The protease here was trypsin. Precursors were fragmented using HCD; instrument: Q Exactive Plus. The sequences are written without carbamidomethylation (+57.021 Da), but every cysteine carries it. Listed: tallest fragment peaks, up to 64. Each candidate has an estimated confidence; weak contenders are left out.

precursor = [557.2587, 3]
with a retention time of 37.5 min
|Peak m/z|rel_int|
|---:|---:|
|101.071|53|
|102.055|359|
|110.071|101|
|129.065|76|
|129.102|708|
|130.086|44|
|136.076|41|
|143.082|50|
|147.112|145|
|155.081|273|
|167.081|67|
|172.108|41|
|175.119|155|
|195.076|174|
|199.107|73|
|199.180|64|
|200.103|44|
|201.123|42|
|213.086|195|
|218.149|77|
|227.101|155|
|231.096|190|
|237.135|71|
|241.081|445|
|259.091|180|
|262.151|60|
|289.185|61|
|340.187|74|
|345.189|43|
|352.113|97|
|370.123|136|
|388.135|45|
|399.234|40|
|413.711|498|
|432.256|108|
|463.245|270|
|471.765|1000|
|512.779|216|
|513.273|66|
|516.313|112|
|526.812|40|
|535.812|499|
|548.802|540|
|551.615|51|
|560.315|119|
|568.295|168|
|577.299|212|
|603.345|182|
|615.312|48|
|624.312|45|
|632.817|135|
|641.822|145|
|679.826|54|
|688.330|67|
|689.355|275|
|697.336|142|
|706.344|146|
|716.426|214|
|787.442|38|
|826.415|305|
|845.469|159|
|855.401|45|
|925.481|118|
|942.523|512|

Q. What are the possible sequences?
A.
- EEEEEVVHEQGISR (very high)

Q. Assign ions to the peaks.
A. y1+ at 175.119 | y2+ at 262.151 | y4+ at 432.256 | y5+ at 560.315 | y6+ at 689.355 | y7+ at 826.415 | y7++ at 413.711 | y8+ at 925.481 | y8++ at 463.245 | y9++ at 512.779 | y10++ at 577.299 | y11++ at 641.822 | y12++ at 706.344 | b2+ at 259.091 | b3+ at 388.135 | y10-H2O++ at 568.295 | y11-H2O++ at 632.817 | y12-H2O++ at 697.336 | b2-H2O+ at 241.081 | b3-H2O+ at 370.123 | a1+ at 102.055 | a2+ at 231.096 | int IS at 201.123 | int VH at 237.135 | immonium Q at 101.071 | immonium H at 110.071

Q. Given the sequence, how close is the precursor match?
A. Error in ppm: -2.9 (calculated m/z 557.2603).

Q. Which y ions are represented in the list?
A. y1, y2, y4, y5, y6, y7, y8, y9, y10, y11 and y12.

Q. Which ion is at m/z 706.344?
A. The peak at m/z 706.344 is y12++: the last 12 residues (EEEVVHEQGISR), charge 2+.